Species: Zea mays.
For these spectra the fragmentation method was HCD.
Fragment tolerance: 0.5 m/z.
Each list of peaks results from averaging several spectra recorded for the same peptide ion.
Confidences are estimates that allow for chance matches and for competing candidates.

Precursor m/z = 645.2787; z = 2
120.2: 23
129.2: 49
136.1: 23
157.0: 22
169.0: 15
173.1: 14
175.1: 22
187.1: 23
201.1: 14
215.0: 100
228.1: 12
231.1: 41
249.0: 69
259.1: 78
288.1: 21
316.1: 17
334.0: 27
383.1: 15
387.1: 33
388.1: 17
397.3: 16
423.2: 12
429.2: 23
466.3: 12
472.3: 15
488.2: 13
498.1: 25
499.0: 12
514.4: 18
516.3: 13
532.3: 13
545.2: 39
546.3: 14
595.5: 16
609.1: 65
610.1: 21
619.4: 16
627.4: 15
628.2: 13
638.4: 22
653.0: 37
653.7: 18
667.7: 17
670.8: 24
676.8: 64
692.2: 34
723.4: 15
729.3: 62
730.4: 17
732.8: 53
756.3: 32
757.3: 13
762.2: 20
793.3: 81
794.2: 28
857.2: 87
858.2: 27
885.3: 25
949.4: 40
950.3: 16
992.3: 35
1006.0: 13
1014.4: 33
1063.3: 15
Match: EFGVTM(ox)GEM(ox)TR
ID confidence: secure
Mods: oxidation on M6 and oxidation on M9 | Chemical formula: C52H84N14O20S2 | Matched intensity: 32% | Bond coverage: 7 of 10 | Residues whose order the peaks leave open: E1-G3, G7-E8
Fragment annotation:
120.2: 23 "F immonium"
129.2: 49 "unknown"
136.1: 23 "unknown"
157.0: 22 "y1-18"
169.0: 15 "unknown"
173.1: 14 "unknown"
175.1: 22 "y1"
187.1: 23 "unknown"
201.1: 14 "unknown"
215.0: 100 "unknown"
228.1: 12 "unknown"
231.1: 41 "unknown"
249.0: 69 "a2"
259.1: 78 "b2-18 or y2-17"
288.1: 21 "unknown"
316.1: 17 "b3-18"
334.0: 27 "b3"
383.1: 15 "unknown"
387.1: 33 "unknown"
388.1: 17 "unknown"
397.3: 16 "unknown"
423.2: 12 "y3"
429.2: 23 "y7(2+)"
466.3: 12 "unknown"
472.3: 15 "unknown"
488.2: 13 "unknown"
498.1: 25 "unknown"
499.0: 12 "unknown"
514.4: 18 "unknown"
516.3: 13 "b5-18"
532.3: 13 "unknown"
545.2: 39 "unknown"
546.3: 14 "unknown"
595.5: 16 "unknown"
609.1: 65 "y5"
610.1: 21 "y5+i"
619.4: 16 "unknown"
627.4: 15 "unknown"
628.2: 13 "unknown"
638.4: 22 "unknown"
653.0: 37 "unknown"
653.7: 18 "unknown"
667.7: 17 "unknown"
670.8: 24 "unknown"
676.8: 64 "unknown"
692.2: 34 "unknown"
723.4: 15 "unknown"
729.3: 62 "unknown"
730.4: 17 "unknown"
732.8: 53 "unknown"
756.3: 32 "y6"
757.3: 13 "y6+i"
762.2: 20 "unknown"
793.3: 81 "unknown"
794.2: 28 "unknown"
857.2: 87 "y7"
858.2: 27 "y7+i"
885.3: 25 "unknown"
949.4: 40 "unknown"
950.3: 16 "unknown"
992.3: 35 "unknown"
1006.0: 13 "unknown"
1014.4: 33 "b9"
1063.3: 15 "unknown"